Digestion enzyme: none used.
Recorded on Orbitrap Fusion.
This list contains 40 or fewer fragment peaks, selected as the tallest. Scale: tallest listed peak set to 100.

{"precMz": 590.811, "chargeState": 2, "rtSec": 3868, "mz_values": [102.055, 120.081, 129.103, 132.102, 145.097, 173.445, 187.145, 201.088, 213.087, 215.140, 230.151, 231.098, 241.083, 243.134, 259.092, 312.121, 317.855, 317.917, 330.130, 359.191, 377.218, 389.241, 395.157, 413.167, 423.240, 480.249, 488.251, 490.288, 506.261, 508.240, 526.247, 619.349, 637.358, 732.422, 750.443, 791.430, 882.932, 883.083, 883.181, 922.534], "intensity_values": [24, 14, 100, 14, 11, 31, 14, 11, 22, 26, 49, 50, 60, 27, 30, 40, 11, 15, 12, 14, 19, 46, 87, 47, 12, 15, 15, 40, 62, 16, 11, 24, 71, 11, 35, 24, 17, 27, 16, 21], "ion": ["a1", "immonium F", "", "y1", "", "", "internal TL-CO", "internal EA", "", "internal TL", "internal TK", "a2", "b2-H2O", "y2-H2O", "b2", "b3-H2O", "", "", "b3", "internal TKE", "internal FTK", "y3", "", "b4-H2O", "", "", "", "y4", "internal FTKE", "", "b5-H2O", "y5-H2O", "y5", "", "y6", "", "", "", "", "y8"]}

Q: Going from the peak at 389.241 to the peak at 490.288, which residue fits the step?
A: The gap comes to 101.047. The residue that fits is threonine (T), residue mass 101.048.

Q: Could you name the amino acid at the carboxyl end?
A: Residue: leucine or isoleucine (L/I).

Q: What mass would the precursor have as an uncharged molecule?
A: 1179.607 Da, calculated as (m/z − 1.00728) × 2.

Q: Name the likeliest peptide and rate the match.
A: EEATLFTKEL
Estimated confidence: 99%